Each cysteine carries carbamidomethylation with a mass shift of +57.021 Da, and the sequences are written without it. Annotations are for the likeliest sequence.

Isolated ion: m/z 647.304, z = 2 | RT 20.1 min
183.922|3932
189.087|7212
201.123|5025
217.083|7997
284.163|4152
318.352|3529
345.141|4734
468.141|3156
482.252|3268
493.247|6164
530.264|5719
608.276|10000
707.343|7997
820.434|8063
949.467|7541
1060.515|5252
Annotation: 493.25 y4 | 608.28 y5 +D | 707.34 y6 +V | 820.43 y7 +L | 949.47 y8 +E | 217.08 b2 +SE | 345.14 b3 +Q | 1060.52 y9-NH3 | 530.26 y9-H2O++ | 189.09 a2
Assignment: SEQELVDCSVK
Probability correct: 0.99
PTMs: only the fixed ones | Formula: C52H88N14O22S | Calculated mass: 1292.5918 Da | Intensity explained: 75% | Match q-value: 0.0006 | Measured neutral mass: 1292.593 Da | Order not fixed by the main ion series: S1-E2, C8-K11

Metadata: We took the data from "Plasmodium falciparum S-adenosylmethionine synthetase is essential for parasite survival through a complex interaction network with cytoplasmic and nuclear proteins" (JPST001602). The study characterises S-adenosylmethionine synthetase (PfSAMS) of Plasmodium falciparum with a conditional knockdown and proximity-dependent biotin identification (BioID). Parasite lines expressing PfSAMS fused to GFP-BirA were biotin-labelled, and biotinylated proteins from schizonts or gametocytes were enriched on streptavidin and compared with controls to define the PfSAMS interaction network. Conditions of this sample: organism: Plasmodium falciparum; strain: NF54; extract: streptavidin pull-down of biotinylated proteins; method: nanoLC-MS/MS Orbitrap Exploris 480 DDA positive mode. Proteolysis: trypsin. The fragmentation method was HCD.